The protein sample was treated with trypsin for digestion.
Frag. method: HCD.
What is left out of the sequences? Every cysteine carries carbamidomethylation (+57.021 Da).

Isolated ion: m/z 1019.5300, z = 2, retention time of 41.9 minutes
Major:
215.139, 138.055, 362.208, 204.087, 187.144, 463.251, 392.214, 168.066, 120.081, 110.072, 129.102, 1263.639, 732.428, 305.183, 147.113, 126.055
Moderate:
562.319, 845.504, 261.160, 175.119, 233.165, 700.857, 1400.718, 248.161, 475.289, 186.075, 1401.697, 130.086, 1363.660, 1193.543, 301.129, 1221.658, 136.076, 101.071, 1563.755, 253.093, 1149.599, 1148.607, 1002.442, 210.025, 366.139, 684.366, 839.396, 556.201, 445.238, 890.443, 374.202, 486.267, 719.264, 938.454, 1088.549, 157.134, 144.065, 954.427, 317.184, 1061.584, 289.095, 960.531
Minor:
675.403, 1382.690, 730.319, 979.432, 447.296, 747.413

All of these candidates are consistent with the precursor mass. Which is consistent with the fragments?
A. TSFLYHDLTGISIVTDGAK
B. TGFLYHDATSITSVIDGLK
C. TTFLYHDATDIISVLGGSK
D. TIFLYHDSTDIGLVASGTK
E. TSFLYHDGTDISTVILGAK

D, that is, TIFLYHDSTDIGLVASGTK.

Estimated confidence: high, 99%
Assigned peaks: imm(H) (110.07); imm(F) (120.08); y1-H2O (129.10); y1-NH3 (130.09); imm(Y) (136.08); y1 (147.11); a2 (187.14); b2 (215.14); internal IF-CO (233.17); y2 (248.16); internal HD (253.09); internal IF (261.16); internal YH (301.13); y3 (305.18); b3 (362.21); y4-H2O (374.20); y4 (392.21); y5-H2O (445.24); a4 (447.30); y5 (463.25); b4 (475.29); y6 (562.32); y7 (675.40); y14 2+ (700.86); y8 (732.43); y9 (845.50); b7 (890.44); y10 (960.53); y11 (1061.58); y12 (1148.61); b10 (1193.54); y13 (1263.64); b12 (1363.66); y14-H2O (1382.69); y14 (1400.72); y15 (1563.76)